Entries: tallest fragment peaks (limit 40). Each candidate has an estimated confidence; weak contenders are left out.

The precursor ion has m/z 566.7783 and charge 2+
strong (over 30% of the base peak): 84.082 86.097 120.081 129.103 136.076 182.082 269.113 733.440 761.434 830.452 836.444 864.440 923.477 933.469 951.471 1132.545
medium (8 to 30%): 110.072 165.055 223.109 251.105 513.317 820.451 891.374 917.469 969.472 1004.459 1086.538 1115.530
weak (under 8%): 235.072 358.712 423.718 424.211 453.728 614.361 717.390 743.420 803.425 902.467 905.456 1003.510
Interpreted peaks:
- immonium K-17, 84.082
- immonium L/I, 86.097
- immonium F, 120.081
- immonium Y, 136.076
- y1, 182.082
- y2-18, 251.105
- y2, 269.113
- b7-18^2, 423.718
- b7-17^2, 424.211
- b4, 513.317
- b5, 614.361
- a6, 733.440
- b6-18, 743.420
- b6, 761.434
- a7, 836.444
- b7, 864.440
- y7, 891.374
- a8, 923.477
- b8-18, 933.469
- b8, 951.471
- y8, 1004.459
- parent, 1132.545
Candidate peptides:
1. KIRDTFCSY, probability 0.99
Calculated monoisotopic mass: 1131.5383 Da; Precursor error: +3.3 ppm; Intensity explained: 75%; Bonds covered: 7 of 8; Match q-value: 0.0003; Source protein: Disco-interacting protein 2 homolog B (DIP2B, Q9P265); Protein positions: 1244-1252; Precursor neutral mass: 1131.542 Da

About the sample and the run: The sample originates from Homo sapiens. Sample conditions: extract: MHC class I immunoprecipitated peptides. There was no protease digestion in this experiment. Which instrument? orbitrap.